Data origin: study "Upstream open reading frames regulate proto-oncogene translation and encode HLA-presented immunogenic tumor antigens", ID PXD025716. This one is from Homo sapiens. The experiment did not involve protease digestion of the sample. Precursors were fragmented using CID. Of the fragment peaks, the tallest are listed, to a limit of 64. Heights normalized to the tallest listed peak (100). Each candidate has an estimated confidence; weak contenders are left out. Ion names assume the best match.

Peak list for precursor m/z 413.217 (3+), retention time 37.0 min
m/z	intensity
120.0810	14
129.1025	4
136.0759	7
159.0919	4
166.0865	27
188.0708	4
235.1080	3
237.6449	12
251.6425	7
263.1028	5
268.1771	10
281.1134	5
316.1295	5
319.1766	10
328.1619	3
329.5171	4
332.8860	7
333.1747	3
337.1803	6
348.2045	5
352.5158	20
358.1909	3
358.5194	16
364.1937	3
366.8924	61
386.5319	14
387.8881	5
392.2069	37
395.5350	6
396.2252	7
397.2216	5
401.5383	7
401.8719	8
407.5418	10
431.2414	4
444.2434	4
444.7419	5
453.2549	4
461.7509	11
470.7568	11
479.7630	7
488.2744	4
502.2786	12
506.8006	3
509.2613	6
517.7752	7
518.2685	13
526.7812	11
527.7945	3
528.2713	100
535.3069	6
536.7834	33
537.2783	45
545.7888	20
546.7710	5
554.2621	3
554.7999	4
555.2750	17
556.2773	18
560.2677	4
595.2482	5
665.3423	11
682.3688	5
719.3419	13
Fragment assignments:
- y1, 166.09
- y2, 281.11
- y4, 556.28
- y5, 719.34
- y8 2+, 555.28
- b5, 682.37
- b8 2+, 536.78
- y2-H2O, 263.10
- b2-NH3, 268.18
- b3-NH3, 431.24
- b4-NH3, 502.28
- b4-NH3 2+, 251.64
- b5-NH3, 665.34
- b5-NH3 2+, 333.17
- b6-NH3 2+, 397.22
- b7-NH3 2+, 470.76
- b8-NH3 2+, 528.27
- prec-NH3 3+, 407.54
- int. YA, 235.11
- int. YKFD, 554.26
- imm. F, 120.08
- imm. Y, 136.08
Call: KRYAYKFDF (confidence 0.99)
Modified residues: none
Molecular formula: C61H84N14O14
Explained intensity: 44%
Cleavages seen: 5 of 8
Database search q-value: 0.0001
Measured neutral mass: 1236.629 Da